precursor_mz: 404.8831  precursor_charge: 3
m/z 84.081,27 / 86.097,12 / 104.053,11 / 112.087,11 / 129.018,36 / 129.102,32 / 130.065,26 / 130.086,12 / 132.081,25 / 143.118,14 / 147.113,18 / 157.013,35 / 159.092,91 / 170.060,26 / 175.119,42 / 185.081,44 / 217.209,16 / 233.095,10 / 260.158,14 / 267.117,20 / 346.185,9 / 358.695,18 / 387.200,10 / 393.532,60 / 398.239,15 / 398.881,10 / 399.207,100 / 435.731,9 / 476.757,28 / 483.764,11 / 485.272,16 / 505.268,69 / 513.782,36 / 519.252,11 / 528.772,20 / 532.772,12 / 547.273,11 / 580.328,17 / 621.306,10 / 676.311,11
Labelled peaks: {"y1": 175.119, "y6^2": 358.695, "y8^2": 485.272, "y9^2": 513.782, "y8-NH3^2": 476.757, "y9-NH3^2": 505.268, "precursor-H2O^3": 398.881, "precursor-NH3^3": 399.207, "imm R-NH3": 112.087, "imm W": 159.092}
Candidate: WGPRPSSNRR (prob. 90%)
PTMs: none | Formula: C51H81N21O14 | Calculated monoisotopic mass: 1211.6272 Da | Backbone bonds with an ion: 4 of 9 | Protein match: Protein PRRC2C (Prrc2c, Q3TLH4) | Protein positions: 968-977 | Species: Mus musculus | Neutral mass: 1211.627 Da | Order not fixed by the main ion series: P3-R4, P5-R9

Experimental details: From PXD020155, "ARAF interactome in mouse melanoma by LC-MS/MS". The biological source of the sample is Mus musculus. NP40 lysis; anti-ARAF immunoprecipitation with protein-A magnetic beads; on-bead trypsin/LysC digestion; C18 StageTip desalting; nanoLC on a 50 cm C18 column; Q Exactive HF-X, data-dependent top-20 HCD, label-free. Proteins were digested with trypsin. Spectra were acquired by HCD fragmentation; the instrument was Q Exactive HF-X.